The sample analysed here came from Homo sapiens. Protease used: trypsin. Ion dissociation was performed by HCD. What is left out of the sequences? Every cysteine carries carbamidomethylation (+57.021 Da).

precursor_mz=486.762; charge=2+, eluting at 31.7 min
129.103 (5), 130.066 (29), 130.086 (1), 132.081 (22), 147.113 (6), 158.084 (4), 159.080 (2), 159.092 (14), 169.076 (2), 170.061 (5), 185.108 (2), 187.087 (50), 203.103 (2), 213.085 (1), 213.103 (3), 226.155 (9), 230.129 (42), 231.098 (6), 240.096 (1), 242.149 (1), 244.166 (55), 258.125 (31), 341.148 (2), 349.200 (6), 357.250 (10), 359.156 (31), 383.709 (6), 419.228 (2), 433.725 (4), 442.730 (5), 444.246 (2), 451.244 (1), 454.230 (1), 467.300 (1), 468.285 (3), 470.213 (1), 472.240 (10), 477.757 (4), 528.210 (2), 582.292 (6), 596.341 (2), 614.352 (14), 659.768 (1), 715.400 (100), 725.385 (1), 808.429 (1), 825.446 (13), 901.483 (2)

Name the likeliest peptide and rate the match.
1. AWTEQLPK (confidence 99%)

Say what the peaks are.
m/z 715.400: y6
m/z 244.166: y2
m/z 230.129: a2
m/z 359.156: int. TEQ
m/z 258.125: b2
m/z 159.092: immonium W
m/z 614.352: y5
m/z 357.250: y3
m/z 472.240: int. TEQL
m/z 226.155: y2-H2O
m/z 147.113: y1
m/z 231.098: int. TE
m/z 349.200: y6-H2O++
m/z 129.103: y1-H2O
m/z 442.730: y7-NH3++
m/z 477.757: parent-H2O++
m/z 468.285: y4-NH3
m/z 341.148: int. TEQ-H2O
m/z 901.483: y7
m/z 596.341: y5-H2O
m/z 203.103: int. TE-CO
m/z 130.086: y1-NH3
m/z 467.300: y4-H2O
m/z 242.149: int. QL
m/z 451.244: y7++
m/z 213.085: int. TE-H2O

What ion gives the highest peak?
Ion y6 is the peak at m/z 715.400: the last 6 residues (TEQLPK), charge 1+.

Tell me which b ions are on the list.
b2.